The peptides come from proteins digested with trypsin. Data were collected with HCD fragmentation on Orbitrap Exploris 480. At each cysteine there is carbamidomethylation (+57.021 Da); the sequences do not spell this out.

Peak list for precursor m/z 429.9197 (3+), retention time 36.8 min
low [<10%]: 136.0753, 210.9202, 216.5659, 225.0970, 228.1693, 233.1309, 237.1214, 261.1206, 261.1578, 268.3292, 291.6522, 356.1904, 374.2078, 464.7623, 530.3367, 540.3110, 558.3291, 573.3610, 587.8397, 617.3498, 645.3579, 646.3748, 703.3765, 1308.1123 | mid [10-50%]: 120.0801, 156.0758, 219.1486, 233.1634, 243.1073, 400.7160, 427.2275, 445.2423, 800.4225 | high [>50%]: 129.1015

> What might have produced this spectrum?
LFVKPYLAISH
Chance of being right: 0.99

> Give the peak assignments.
120.0801  imm(F)
136.0753  imm(Y)
156.0758  y1
225.0970  y2-H2O
228.1693  internal VK
233.1634  a2
243.1073  y2
261.1206  internal PY
261.1578  b2
356.1904  y3
374.2078  internal PYL
400.7160  y7^2
427.2275  y4
445.2423  internal PYLA
464.7623  y8^2
540.3110  y5
558.3291  b10-NH3^2
645.3579  internal PYLAIS
703.3765  y6
800.4225  y7

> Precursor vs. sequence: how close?
Against the calculated m/z of 429.9202, the error is -1.1 ppm.

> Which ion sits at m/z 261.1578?
Peak m/z 261.1578 -> b2: the first 2 residues (LF), charge 1+.

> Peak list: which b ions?
b2.

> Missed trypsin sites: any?
No site was missed.